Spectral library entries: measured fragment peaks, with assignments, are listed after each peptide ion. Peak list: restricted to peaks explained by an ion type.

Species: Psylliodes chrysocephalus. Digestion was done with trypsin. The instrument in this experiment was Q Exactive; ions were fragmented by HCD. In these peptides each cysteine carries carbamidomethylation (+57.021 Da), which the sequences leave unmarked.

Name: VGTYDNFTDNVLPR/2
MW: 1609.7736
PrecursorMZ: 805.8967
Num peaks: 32
120.081 78 imm F
129.102 99 a2
136.076 422 imm Y
157.097 113 b2
175.119 161 y1
185.165 138 int. VL-CO
213.161 76 int. VL
230.077 57 int. DN
237.123 164 int. TY-CO
240.134 165 b3-H2O
255.144 61 y2-NH3
258.145 267 b3
265.117 65 int. TY
272.172 999 y2
279.097 62 int. YD
380.146 77 int. TYD
385.255 383 y3
393.140 107 int. YDN
437.164 70 int. GTYD
484.326 82 y4
518.222 76 b5-H2O
536.232 104 b5
598.367 278 y5
633.252 81 b6-NH3
713.394 288 y6
796.885 97 parent-H2O^2
814.442 747 y7
961.510 453 y8
1058.522 60 y9-NH3
1075.556 427 y9
1190.579 528 y10
1353.641 182 y11
Match confidence: almost certain, 99%

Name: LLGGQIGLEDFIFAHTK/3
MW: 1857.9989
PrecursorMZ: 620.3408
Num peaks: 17
129.102 662 y1-H2O
130.086 156 y1-NH3
147.113 230 y1
199.181 999 a2
227.175 267 b2
243.109 555 int. GGQ
248.159 98 y2
356.194 175 int. LGGQ
358.160 159 int. LED
385.218 230 y3
456.257 149 y4
603.327 406 y5
716.409 181 y6
863.482 164 y7
978.505 191 y8
1107.546 269 y9
1277.654 465 y11
Match confidence: almost certain, 99%

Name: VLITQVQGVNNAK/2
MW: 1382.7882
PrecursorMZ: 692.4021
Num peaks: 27
101.071 55 imm Q
129.102 337 y1-H2O
130.087 122 y1-NH3
147.113 273 y1
185.165 496 a2
197.130 102 int. IT-H2O
213.160 999 b2
215.139 167 int. IT
218.150 152 y2
228.135 99 int. QV
230.113 197 int. TQ
325.187 96 int. ITQ-H2O
326.243 132 b3
329.181 49 int. TQV
343.196 62 int. ITQ
415.232 44 y8^2
427.288 56 b4
442.265 53 int. ITQV
446.236 218 y4
529.780 46 y10^2
602.326 415 y6
713.361 267 y7-NH3
730.388 306 y7
829.455 404 y8
940.482 63 y9-NH3
957.522 213 y9
1058.557 547 y10
Match confidence: almost certain, 99%

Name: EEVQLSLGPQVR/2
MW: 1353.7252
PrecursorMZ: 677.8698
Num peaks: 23
101.071 102 imm Q
175.119 178 y1
201.123 55 int. LS
228.134 355 int. VQ
231.097 145 a2
241.081 127 b2-H2O
242.150 72 int. QL
259.092 563 b2
339.165 61 int. EVQ-H2O
340.150 253 b3-H2O
341.219 79 int. VQL
357.176 126 int. EVQ
358.160 132 b3
468.208 157 b4-H2O
486.220 103 b4
499.299 294 y4
556.320 754 y5
581.291 64 b5-H2O
669.406 342 y6
756.436 999 y7
869.519 630 y8
980.555 83 y9-NH3
997.578 357 y9
Match confidence: almost certain, 99%